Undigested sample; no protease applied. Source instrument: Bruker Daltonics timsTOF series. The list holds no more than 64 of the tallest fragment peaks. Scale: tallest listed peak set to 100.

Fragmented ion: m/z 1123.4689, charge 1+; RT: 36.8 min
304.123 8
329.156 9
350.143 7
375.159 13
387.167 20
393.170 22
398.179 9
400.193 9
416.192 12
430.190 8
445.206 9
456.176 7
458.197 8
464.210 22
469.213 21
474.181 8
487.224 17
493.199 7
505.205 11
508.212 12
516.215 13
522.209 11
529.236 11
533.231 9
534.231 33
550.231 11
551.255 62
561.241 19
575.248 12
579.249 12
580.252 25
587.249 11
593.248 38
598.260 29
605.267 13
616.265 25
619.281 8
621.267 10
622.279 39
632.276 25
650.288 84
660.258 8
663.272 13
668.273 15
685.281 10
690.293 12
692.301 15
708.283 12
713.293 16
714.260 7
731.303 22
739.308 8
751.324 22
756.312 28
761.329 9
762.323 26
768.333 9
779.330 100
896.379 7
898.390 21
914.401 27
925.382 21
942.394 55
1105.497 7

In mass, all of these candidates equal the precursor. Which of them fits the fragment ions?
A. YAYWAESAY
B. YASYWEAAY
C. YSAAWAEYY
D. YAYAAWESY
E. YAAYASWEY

C, which is YSAAWAEYY.

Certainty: almost certain
Identified fragments: 329.16: internal AAW, 375.16: b4-H2O+, 387.17: internal WAE, 393.17: b4+, 400.19: internal AAWA, 416.19: internal SAAW, 456.18: y3-H2O+, 458.20: internal AWAE, 474.18: y3+, 550.23: internal WAEY, 551.26: a5+, 561.24: b5-H2O+, 579.25: b5+, 632.28: b6-H2O+, 650.29: b6+, 713.29: y5-H2O+, 731.30: y5+, 751.32: a7+, 761.33: b7-H2O+, 779.33: b7+, 914.40: a8+, 942.39: b8+